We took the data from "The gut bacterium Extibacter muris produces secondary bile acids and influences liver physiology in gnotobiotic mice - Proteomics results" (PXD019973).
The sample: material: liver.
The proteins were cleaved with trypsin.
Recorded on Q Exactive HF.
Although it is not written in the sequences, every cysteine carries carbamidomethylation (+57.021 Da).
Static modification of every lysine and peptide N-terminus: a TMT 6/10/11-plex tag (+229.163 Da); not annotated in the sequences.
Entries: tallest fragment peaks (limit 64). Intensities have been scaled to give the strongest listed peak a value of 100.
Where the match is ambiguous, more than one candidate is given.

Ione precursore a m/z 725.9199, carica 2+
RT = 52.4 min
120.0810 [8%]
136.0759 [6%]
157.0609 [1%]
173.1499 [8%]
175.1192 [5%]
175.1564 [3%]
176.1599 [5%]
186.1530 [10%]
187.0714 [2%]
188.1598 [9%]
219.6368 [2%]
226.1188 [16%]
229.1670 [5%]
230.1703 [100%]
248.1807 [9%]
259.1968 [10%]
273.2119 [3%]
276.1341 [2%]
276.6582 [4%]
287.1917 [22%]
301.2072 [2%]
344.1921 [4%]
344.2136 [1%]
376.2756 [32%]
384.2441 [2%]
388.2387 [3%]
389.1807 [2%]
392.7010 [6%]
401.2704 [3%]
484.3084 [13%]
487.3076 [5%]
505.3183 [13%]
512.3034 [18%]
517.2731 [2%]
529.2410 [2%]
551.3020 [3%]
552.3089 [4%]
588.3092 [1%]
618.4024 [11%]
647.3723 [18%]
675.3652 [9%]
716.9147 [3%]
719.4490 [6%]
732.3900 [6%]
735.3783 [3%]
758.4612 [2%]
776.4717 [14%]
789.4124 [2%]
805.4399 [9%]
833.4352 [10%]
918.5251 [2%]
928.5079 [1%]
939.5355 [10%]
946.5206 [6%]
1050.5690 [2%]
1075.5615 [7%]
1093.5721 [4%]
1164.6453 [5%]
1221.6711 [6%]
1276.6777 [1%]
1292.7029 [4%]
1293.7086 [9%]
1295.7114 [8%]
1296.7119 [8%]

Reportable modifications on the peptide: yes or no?
None.

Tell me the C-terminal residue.
The residue is lysine (K).

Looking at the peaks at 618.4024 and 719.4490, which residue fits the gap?
gap=101.0466; residue=threonine (T); residue mass=101.0477

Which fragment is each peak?
y1 376.2756; y2 505.3183; y3 618.4024; y4 719.4490; y5 776.4717; y6 939.5355; y8 1164.6453; b1 287.1917; b2 384.2441; b3 512.3034; b4 675.3652; b5 732.3900; b6 833.4352; b7 946.5206; b8 1075.5615; y2-H2O 487.3076; y5-H2O 758.4612; y7-NH3 1050.5690; b7-H2O 928.5079; a1 259.1968; a3 484.3084; a4 647.3723; a6 805.4399; a7 918.5251; prec-H2O++ 716.9147; int PQ 226.1188; int PQY 389.1807; Y immonium 136.0759; cleaved tag 230.1703

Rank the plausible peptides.
GPQYGTLEK - confident

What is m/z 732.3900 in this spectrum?
The signal at m/z 732.3900 corresponds to b5, namely the first 5 residues (GPQYG), charge 1+.

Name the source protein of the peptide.
Protein kinase C and casein kinase II substrate protein 3 (Pacsin3, Q99JB8), residues 71 to 79.

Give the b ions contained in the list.
b1, b2, b3, b4, b5, b6, b7 and b8.